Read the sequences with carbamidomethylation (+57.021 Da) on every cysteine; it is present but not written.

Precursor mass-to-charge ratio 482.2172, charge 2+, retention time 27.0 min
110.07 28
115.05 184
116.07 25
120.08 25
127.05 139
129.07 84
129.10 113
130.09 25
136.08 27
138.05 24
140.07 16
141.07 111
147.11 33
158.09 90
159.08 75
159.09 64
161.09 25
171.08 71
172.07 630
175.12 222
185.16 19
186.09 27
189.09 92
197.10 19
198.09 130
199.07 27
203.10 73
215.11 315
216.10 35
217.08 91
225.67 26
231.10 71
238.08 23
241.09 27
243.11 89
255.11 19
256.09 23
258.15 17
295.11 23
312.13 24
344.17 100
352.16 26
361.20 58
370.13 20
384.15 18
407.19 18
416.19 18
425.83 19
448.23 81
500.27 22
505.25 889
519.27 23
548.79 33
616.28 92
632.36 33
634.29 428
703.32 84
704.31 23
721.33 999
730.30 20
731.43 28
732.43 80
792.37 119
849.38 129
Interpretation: NQSDWWK - 90%
Modified residues: none
Theoretical neutral mass: 962.4246 Da
Mass error: -5.0 ppm
Matched intensity: 38%
Protein: CS domain-containing protein (A0A3Q7I8N0)
Taxon: Solanum lycopersicum
Observed mass: 962.420 Da
Stretches of unproven order: none
Fragment matches:
y5: 721.33
y4: 634.29
a2: 215.11
y6: 849.38
y1-H2O: 129.10
y4-H2O: 616.28
b2: 243.11
y5-H2O: 703.32
Imm-W: 159.09
y1: 147.11
y5-H2O++: 352.16
y1-NH3: 130.09
b3-H2O: 312.13
y5-NH3: 704.31
y3: 519.27
y6-H2O++: 416.19

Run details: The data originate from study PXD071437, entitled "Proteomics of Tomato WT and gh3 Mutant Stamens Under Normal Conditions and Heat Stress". Species sampled: Solanum lycopersicum. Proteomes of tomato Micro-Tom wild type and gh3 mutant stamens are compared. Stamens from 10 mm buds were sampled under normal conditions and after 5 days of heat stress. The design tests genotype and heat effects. Experimental condition: strain: Micro-Tom; material: stamens from 10 mm floral buds. Proteolysis was carried out with trypsin. Data acquired on Q Exactive.